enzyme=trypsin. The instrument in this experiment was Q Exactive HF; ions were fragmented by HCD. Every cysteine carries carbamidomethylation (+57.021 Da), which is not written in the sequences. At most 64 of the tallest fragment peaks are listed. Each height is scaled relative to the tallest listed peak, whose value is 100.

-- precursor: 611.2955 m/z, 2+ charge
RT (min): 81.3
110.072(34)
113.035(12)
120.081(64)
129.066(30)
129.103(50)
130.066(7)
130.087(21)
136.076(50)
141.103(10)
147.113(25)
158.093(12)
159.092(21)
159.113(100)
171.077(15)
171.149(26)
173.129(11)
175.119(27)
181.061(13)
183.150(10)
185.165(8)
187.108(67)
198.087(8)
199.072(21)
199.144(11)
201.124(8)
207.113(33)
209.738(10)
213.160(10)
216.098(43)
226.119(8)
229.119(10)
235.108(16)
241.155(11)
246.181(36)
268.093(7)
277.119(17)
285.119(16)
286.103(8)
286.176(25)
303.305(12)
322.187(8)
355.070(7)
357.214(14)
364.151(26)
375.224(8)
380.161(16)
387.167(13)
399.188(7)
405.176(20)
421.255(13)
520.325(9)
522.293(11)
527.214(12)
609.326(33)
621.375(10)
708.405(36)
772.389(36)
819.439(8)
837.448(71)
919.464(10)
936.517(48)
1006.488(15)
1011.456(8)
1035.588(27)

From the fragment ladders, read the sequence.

Precursor (2+) at m/z 611.2955: neutral mass 1220.576 Da.

y series, C-terminal residue first, counted from water plus a proton (19.018):
y1 147.113: +128.095 = K
y2 246.181: +99.068 = V
y3 375.224: +129.043 = E
y4 522.293: +147.069 = F
y5 609.326: +87.033 = S
y6 772.389: +163.063 = Y
y7 919.464: +147.075 = F
y8 1006.488: +87.024 = S
From the last y ion to the whole peptide (MH+): 215.10 = a gap that fits N + T, or Q + S (order open)

These singly charged ions give only part of the sequence: (215.10 Da)SFYSFEVK.

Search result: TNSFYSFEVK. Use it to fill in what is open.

215.10 Da is TN, whose residues add up to 215.091.
Peptide mass: 1220.571 Da (calculated).

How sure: 0.99
Fragment ions: 120.081 immonium F, 129.103 y1-H2O, 130.087 y1-NH3, 136.076 immonium Y, 147.113 y1, 198.087 b2-H2O, 199.072 b2-NH3, 216.098 b2, 246.181 y2, 285.119 b3-H2O, 286.103 b3-NH3, 357.214 y3-H2O, 364.151 internal SFE, 375.224 y3, 522.293 y4, 527.214 internal YSFE, 609.326 y5, 772.389 y6, 919.464 y7, 1006.488 y8